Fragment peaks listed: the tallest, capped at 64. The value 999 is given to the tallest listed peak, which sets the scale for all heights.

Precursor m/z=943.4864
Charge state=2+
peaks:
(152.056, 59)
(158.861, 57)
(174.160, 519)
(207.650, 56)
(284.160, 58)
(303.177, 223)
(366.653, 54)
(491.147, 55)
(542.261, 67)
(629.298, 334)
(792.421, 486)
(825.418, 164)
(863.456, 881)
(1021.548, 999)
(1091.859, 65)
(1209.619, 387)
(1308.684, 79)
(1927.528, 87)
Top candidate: ELSTFVSTPVPVPNDQR (90%)
Chemical formula: C83H132N22O28; Bond coverage: 6 of 16; Observed mass: 1884.958 Da
Fragment annotation:
y2 +QR	303.177
y5 +PND	629.298
y7 +PV	825.418
y9 +PV	1021.548
y11 +ST	1209.619
y12 +V	1308.684

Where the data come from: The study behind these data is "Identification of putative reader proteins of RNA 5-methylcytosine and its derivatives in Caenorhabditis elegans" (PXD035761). The analysed material came from Caenorhabditis elegans. Recorded for this sample: material: whole worm lysate, RNA bait pulldown; time: gravid adult; medium: NGM plates with E. coli HB101. Enzymatic digestion was performed using trypsin. Source instrument: Q Exactive. Fragment m/z values are singly charged equivalents where a charge could be assigned, and as recorded otherwise.